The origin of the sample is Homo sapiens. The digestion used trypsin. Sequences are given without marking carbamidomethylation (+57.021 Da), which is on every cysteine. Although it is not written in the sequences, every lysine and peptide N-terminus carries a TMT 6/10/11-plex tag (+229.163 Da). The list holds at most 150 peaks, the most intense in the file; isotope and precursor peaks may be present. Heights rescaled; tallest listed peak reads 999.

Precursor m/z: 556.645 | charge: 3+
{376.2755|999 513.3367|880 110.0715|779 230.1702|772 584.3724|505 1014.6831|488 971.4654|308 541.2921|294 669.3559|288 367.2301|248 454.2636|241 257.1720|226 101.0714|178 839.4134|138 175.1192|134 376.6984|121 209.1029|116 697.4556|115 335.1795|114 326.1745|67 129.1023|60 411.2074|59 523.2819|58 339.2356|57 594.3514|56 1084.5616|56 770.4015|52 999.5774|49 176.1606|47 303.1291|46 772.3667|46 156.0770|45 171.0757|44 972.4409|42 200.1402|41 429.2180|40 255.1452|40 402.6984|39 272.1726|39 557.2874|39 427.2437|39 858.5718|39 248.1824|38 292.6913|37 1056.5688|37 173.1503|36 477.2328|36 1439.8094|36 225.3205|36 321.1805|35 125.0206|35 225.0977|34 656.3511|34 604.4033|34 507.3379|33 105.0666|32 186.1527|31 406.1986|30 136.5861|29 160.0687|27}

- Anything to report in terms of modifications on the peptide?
  No reportable modification.

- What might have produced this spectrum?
  HSSQTSNLAHK (prob. 99%)

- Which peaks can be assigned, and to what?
  101.0714 = imm. Q, 110.0715 = imm. H, 209.1029 = AH internal, 230.1702 = tag ion, 257.1720 = y2^2, 292.6913 = y3^2, 303.1291 = SSQ internal, 326.1745 = b4-H2O^2, 335.1795 = b4^2, 339.2356 = a1, 367.2301 = b1, 376.2755 = y1, 376.6984 = b5-H2O^2, 429.2180 = b6^2, 454.2636 = b2, 477.2328 = b7-H2O^2, 513.3367 = y2, 523.2819 = b3-H2O, 541.2921 = b3, 584.3724 = y3, 669.3559 = b4, 697.4556 = y4, 770.4015 = b5, 839.4134 = b6-H2O, 971.4654 = b7, 999.5774 = y7, 1056.5688 = a8, 1084.5616 = b8